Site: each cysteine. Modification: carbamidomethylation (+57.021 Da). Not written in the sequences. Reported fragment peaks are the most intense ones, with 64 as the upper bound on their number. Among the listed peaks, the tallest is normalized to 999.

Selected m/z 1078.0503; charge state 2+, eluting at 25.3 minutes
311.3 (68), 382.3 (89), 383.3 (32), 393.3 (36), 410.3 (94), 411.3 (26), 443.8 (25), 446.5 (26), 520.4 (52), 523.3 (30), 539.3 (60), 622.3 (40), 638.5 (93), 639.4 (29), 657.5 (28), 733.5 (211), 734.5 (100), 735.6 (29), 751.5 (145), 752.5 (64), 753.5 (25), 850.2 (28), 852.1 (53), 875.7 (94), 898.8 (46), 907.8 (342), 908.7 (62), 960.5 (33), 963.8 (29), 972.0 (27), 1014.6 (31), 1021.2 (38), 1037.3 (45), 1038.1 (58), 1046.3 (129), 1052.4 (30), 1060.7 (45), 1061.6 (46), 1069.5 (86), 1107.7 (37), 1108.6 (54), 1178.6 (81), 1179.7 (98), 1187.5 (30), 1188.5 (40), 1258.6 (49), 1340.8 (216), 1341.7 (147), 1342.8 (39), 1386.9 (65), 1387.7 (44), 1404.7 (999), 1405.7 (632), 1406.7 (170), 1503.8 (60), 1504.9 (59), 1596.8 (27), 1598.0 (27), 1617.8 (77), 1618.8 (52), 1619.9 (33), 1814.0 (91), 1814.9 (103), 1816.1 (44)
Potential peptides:
* EVIPVNVPEAQEEM(+15.99)KEVAK (confident, 99%)
Elemental formula: C93H155N23O33S
Share of listed intensity explained: 51%
Bond coverage: 6 of 18
From protein: Bifunctional glutamate/proline--tRNA ligase (EPRS1, P07814)
Protein positions: 514-532
Species: Homo sapiens
Peak assignments: [(1404.7, "y12"), (1405.7, "y12 13C"), (907.8, "y16^2"), (733.5, "b7-18"), (751.5, "b7"), (1814.9, "y16 13C"), (1814.0, "y16"), (1178.6, "y10"), (1617.8, "y14"), (1503.8, "y13"), (1504.9, "y13 13C"), (1618.8, "y14 13C"), (520.4, "b5-18"), (1107.7, "y9")]

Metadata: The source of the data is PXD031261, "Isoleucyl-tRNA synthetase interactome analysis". The origin of the sample is Homo sapiens. Recorded for this sample: strain: HEK293T; material: cells; extract: anti-Flag affinity purification eluate, in-gel tryptic digest. Protease used: trypsin. Tandem mass spectra were obtained on Orbitrap Fusion Lumos by means of CID fragmentation. Expect fragment mass errors of up to 0.5 m/z.